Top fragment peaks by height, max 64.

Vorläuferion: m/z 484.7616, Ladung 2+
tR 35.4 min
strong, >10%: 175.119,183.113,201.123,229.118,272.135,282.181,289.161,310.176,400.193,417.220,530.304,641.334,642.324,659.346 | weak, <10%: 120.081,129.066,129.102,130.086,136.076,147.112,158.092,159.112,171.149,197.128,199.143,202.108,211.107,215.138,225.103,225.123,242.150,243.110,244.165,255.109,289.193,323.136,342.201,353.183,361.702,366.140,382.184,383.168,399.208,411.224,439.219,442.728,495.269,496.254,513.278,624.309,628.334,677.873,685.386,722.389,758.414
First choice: (pyro)-QVVELQNR
Probability: 99%
Calculated monoisotopic mass: 967.5087 Da
Precursor error: -0.0 ppm
Matched intensity: 88%
Bonds covered: 6 of 7
Protein match: Protein Hook homolog 3 (HOOK3, Q86VS8)
Species: Homo sapiens
Residues whose order the peaks leave open: Q1-V2
Explained peaks: 158.092 = y1-NH3, 171.149 = VV-CO internal, 175.119 = y1, 183.113 = a2, 199.143 = VV internal, 201.123 = VE-CO internal, 211.107 = b2, 229.118 = VE internal, 242.150 = LQ internal, 243.110 = QN internal, 272.135 = y2-NH3, 282.181 = a3, 289.161 = y2, 310.176 = b3, 342.201 = VEL internal, 399.208 = y3-H2O, 400.193 = y3-NH3, 411.224 = a4, 417.220 = y3, 439.219 = b4, 513.278 = y4-NH3, 530.304 = y4, 641.334 = y5-H2O, 642.324 = y5-NH3, 659.346 = y5, 758.414 = y6

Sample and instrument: The sample was prepared from Homo sapiens. Digestion protease: trypsin. Acquired with HCD fragmentation.